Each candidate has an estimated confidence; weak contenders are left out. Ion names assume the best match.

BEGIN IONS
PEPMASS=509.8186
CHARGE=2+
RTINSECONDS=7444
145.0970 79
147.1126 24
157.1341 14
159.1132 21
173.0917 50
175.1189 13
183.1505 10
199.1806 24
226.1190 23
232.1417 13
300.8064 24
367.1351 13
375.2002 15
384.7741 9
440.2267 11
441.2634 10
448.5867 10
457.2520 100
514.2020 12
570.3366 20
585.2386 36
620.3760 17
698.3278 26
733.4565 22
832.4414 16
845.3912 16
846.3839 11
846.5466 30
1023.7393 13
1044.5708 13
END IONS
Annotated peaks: 147.1126 (y1); 620.3760 (y5); 733.4565 (y6); 846.5466 (y7); 173.0917 (b2); 145.0970 (a2); 375.2002 (int. INF)
First choice: TALINFLVK
Conf.: firm, 99%
Elemental formula: C49H83N11O12
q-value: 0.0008
Neutral mass: 1017.623 Da
Residues the ladder does not order: T1-A2, N5-V8

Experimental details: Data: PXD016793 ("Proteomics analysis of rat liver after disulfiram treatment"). This sample is of Rattus norvegicus origin. The peptides come from proteins digested with trypsin. Fragment spectra were generated by HCD and measured on Q Exactive.